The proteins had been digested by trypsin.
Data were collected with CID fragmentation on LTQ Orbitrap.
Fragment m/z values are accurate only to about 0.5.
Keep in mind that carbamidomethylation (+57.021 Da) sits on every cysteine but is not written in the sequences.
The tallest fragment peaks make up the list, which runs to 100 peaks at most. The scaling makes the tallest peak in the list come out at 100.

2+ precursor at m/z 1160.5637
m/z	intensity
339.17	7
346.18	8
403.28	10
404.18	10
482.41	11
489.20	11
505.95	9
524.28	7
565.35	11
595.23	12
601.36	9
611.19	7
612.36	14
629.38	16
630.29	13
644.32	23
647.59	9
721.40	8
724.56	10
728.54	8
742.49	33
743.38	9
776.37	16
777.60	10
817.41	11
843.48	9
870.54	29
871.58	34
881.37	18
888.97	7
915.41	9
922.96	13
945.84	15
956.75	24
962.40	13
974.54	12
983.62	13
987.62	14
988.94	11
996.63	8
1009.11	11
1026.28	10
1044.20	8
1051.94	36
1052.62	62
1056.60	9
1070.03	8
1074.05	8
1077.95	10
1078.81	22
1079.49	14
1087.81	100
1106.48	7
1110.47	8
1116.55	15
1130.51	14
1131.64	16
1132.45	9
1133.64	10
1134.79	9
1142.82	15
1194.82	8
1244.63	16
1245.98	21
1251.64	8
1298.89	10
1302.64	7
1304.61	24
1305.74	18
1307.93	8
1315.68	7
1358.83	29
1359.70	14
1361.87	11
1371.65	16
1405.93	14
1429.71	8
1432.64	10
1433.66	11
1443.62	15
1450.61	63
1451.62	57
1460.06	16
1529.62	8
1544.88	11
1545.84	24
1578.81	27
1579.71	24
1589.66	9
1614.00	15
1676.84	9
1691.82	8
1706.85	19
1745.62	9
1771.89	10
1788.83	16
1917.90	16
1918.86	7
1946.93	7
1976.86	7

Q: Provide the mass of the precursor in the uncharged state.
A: By the relation M = (m/z − 1.00728) × 2, M is 2319.113 Da.

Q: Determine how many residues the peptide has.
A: Residue count: 21.

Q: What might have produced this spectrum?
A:
1. LIEGSELKPYLDSVDEEGQAQ: very high, 99%

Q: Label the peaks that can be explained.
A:
- 339.17: b3-NH3
- 346.18: y3
- 403.28: y4
- 482.41: b5-H2O
- 601.36: a6
- 611.19: b6-H2O
- 629.38: b6
- 644.32: y6-NH3
- 724.56: b7-H2O
- 742.49: b7
- 743.38: b7 M+1
- 776.37: y7
- 870.54: b8
- 962.40: y9
- 1051.94: b19++
- 1087.81: b20++
- 1130.51: b10
- 1358.83: b12
- 1359.70: b12 M+1
- 1432.64: y13-H2O
- 1433.66: y13-NH3
- 1450.61: y13
- 1451.62: y13 M+1
- 1544.88: b14
- 1578.81: y14
- 1579.71: y14 M+1
- 1691.82: y15
- 1771.89: b16-NH3
- 1788.83: b16
- 1917.90: b17
- 1918.86: b17 M+1

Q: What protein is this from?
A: 20S proteasome alpha subunit F, putative (ACA1_194920, L8H5G5), residues 225 to 245.

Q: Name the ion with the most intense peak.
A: Peak m/z 1087.81 -> b20++: the first 20 residues (LIEGSELKPYLDSVDEEGQA), charge 2+.